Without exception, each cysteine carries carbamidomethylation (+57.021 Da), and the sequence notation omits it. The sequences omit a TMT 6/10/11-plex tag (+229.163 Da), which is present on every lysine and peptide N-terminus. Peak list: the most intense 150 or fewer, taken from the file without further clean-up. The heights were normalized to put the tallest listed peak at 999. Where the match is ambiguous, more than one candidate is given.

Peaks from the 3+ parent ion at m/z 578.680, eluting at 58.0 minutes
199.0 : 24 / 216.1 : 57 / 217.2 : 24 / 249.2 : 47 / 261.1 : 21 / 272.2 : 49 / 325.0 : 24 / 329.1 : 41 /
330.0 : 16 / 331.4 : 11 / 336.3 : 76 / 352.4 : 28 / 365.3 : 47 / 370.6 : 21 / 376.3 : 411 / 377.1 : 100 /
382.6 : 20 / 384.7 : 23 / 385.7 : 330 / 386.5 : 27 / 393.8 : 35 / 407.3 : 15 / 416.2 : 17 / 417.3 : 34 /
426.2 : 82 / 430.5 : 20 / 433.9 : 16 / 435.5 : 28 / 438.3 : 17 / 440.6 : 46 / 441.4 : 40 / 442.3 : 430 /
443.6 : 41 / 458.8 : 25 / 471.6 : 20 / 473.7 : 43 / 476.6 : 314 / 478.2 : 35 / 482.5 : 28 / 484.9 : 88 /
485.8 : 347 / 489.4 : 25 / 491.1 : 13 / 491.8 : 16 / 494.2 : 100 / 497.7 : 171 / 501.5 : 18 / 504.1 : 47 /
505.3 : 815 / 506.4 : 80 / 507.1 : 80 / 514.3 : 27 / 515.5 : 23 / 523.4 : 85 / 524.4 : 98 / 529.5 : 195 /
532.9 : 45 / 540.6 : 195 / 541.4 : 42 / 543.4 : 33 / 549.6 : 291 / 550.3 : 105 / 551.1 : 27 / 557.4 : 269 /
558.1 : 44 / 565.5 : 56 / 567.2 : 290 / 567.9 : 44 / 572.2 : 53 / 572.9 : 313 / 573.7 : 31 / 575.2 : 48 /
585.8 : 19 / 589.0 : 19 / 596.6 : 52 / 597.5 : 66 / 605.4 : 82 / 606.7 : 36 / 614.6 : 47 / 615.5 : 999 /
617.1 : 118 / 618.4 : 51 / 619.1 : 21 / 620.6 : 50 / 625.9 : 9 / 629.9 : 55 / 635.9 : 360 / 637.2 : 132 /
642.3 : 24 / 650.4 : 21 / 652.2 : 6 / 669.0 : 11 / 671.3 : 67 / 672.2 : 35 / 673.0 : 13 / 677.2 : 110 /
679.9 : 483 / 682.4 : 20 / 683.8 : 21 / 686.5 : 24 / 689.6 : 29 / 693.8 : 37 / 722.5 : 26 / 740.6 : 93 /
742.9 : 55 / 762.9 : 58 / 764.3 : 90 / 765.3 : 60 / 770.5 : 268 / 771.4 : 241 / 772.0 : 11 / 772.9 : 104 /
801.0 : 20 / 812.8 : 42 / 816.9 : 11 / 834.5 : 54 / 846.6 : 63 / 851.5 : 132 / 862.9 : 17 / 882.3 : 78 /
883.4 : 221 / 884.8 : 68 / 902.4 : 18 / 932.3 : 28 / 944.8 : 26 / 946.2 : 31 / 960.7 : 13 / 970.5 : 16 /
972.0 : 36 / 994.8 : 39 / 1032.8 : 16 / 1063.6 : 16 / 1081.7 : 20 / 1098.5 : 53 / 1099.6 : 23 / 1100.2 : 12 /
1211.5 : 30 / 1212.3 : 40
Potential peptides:
1. SILQVLSQMEK 99%
Modified residues: only the fixed ones
Molecular formula: C71[13C]8H138N16[15N]2O22S
Monoisotopic mass: 1733.0163 Da
Matched intensity: 45%
Cleavages seen: 8 of 10
Source protein: Aspartate aminotransferase, cytoplasmic (GOT1, P17174)
Location: 280-290
Taxon: Homo sapiens
Measured neutral mass: 1733.018 Da
Stretches of unproven order: S1-L3
Peak identities: b9^2 (615.5); y2 (505.3); b10^2 (679.9); b6^2 (442.3); y1 (376.3); b7^2 (485.8); b5^2 (385.7); precursor-H2O^3 (572.9); b5 (770.5); b6 (883.4); y5 (851.5); b8^2 (550.3); y1 iso1 (377.1); y4 (764.3); y7-H2O^2 (523.4); y5^2 (426.2); y2 iso1 (506.4); b3 (543.4); y7 (1063.6)

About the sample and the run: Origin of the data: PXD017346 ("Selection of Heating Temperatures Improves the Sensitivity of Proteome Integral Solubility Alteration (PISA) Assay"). The analysed material came from Homo sapiens. Sample conditions: material: cell line lysate. The proteins underwent trypsin digestion. Note that the data were acquired on Orbitrap Fusion with CID fragmentation. Low-resolution MS/MS; allow 0.5 m/z on fragment masses.